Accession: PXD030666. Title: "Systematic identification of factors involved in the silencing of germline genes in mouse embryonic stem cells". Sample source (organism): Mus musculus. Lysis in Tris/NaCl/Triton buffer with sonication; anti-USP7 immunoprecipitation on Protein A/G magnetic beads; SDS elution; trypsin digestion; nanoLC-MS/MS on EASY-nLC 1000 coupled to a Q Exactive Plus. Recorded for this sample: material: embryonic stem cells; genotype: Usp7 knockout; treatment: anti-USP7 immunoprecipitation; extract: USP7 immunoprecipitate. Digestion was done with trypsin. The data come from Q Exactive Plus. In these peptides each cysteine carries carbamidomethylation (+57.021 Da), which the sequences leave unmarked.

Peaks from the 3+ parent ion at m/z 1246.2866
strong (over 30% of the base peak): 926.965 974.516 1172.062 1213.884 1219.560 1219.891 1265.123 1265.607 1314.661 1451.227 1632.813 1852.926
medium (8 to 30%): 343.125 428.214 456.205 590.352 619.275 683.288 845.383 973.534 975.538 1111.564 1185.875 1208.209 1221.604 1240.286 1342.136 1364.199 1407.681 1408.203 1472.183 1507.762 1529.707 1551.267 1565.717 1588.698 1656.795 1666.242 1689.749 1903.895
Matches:
- QSSGLYSLSSVVSVTSSSQPVTCNVAHPATN[Deamidated]TKVDK	high, 85%
- something unlisted	very low, 15%
PTMs: deamidation on N31; Formula: C157H258N44O59S; Theoretical neutral mass: 3735.8261 Da; Error: +3.2 ppm; Backbone bonds with an ion: 15 of 35; Order not fixed by the main ion series: Q1-L5, T15-Q19, P20-V21, T22-A26, P28-N31, T32-K36
Interpreted peaks:
343.13 b4-NH3
456.21 b5-NH3
590.35 y5
619.28 b6-NH3
926.97 y17^2
974.52 y9
1111.56 y10
1172.06 y22^2
1221.60 y23^2
1240.29 parent-H2O^3
1265.12 y24^2
1314.66 y25^2
1364.20 y26^2
1407.68 y27^2
1451.23 y28^2
1507.76 y29^2
1551.27 y30^2
1565.72 b31-NH3^2
1632.81 y31^2
1656.80 y15
1852.93 y17